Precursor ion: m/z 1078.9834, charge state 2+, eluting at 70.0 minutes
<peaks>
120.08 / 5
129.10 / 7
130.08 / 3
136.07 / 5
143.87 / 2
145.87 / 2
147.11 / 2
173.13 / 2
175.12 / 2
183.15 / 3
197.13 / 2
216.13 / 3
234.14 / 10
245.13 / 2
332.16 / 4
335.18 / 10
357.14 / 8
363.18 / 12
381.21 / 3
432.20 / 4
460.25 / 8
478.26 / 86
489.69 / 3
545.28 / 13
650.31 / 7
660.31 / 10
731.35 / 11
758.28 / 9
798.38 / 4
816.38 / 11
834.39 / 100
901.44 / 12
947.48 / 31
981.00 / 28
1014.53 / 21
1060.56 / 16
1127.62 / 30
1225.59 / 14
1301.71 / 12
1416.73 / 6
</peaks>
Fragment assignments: 147.11 = y1, 234.14 = y2, 381.21 = y3, 478.26 = y4, 650.31 = y6, 834.39 = y8, 947.48 = y9, 1060.56 = y10, 1301.71 = y13, 1416.73 = y14, 129.10 = y1-H2O, 130.08 = y1-NH3, 216.13 = y2-H2O, 460.25 = y4-H2O, 816.38 = y8-H2O, 363.18 = b4-H3PO4, 758.28 = b7-H3PO4, 1225.59 = b12-H3PO4, 245.13 = int(PF), 332.16 = int(PFS), 357.14 = int(PSGD), 120.08 = Imm-F
Proposed peptides:
1) GS[+79.9663]VHS[+79.9663]LDAGLLLPSGDPFSK: 0.99
Modified residues: phosphorylation on S2 and phosphorylation on S5 | Calculated mass: 2155.9592 Da | Mass error: -3.2 ppm | Share of listed intensity explained: 69% | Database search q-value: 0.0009 | Protein: Rab GTPase-binding effector protein 1 (RABEP1, Q15276) | Protein positions: 373-392 | Residues whose order the peaks leave open: G1-L6, A8-L10, P13-S14, G15-D16

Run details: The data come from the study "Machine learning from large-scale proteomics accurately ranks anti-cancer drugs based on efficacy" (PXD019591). The sample was taken from Homo sapiens. Sample conditions: material: cancer cell line. The enzyme used for digestion was trypsin. The measurements were made on Q Exactive Plus.